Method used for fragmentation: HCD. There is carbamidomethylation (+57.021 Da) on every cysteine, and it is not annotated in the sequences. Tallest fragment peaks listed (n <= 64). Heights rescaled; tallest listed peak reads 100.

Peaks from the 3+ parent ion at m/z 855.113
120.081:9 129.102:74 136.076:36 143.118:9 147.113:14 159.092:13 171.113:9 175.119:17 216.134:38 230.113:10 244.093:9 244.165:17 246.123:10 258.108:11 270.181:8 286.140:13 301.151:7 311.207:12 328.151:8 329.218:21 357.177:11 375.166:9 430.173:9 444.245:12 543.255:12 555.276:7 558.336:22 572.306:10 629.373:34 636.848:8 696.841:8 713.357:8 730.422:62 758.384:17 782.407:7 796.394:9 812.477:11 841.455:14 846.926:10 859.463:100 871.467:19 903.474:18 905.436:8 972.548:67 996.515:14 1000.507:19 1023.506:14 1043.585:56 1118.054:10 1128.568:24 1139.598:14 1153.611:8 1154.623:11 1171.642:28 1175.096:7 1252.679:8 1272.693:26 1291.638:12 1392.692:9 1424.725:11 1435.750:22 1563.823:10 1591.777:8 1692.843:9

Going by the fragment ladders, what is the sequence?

The precursor is at m/z 855.113, its charge is 3+, and its neutral mass is 2562.317 Da.

y series, read from the C-terminus, beginning at water plus a proton (19.018):
y1 147.113: +128.095 = K
y2 244.165: +97.052 = P
y ion 558.336: +314.171 = a gap (could be K + W, in either order)
y ion 629.373: +71.037 = A
y ion 730.422: +101.049 = T
y ion 859.463: +129.041 = E
y ion 972.548: +113.085 = L/I
y ion 1043.585: +71.037 = A
y ion 1171.642: +128.057 = Q
y ion 1272.693: +101.051 = T
y ion 1435.750: +163.057 = Y
y ion 1563.823: +128.073 = Q
From: last y ion; to: whole peptide (MH+); difference: 999.50 = a gap (residues unknown)

b ladder (N-terminus first), start = proton (1.007):
b2 216.134: +215.127 = a gap (could be K + S, in either order)
b3 329.218: +113.084 = L/I
b4 444.245: +115.027 = D
b5 572.306: +128.061 = Q
b6 758.384: +186.078 = W
b7 871.467: +113.083 = L/I
b8 1000.507: +129.040 = E
b9 1128.568: +128.061 = Q
b10 1291.638: +163.070 = Y
b11 1392.692: +101.054 = T
b13 1591.777: +199.085 = a gap (could be A + Q, in either order)

Combined: (215.127 Da)LDQWLEQYTQALETA(314.171 Da)PK. These steps give only the mass of each gap. I and L are not distinguished.

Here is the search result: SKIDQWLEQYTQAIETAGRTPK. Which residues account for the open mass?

SK weighs 215.127, for the gap of 215.127.
GRT weighs 314.170, for the gap of 314.171.
The peptide's calculated mass is 2562.308 Da.

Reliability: 99%
Peak labels: 129.102 y1-H2O, 136.076 imm. Y, 147.113 y1, 159.092 imm. W, 216.134 b2, 230.113 int TQ, 244.093 int DQ, 244.165 y2, 258.108 int EQ, 301.151 int TQA, 311.207 b3-H2O, 329.218 b3, 357.177 int IDQ, 430.173 int DQW, 444.245 b4, 543.255 int IDQW, 555.276 b5-NH3, 558.336 y5, 572.306 b5, 629.373 y6, 636.848 y12^2, 696.841 b11^2, 730.422 y7, 758.384 b6, 782.407 y14^2, 796.394 b13^2, 841.455 y8-H2O, 846.926 y15^2, 859.463 y8, 871.467 b7, 903.474 y16^2, 972.548 y9, 996.515 y17^2, 1000.507 b8, 1043.585 y10, 1118.054 y19^2, 1128.568 b9, 1154.623 y11-NH3, 1171.642 y11, 1272.693 y12, 1291.638 b10, 1392.692 b11, 1435.750 y13, 1563.823 y14, 1591.777 b13, 1692.843 y15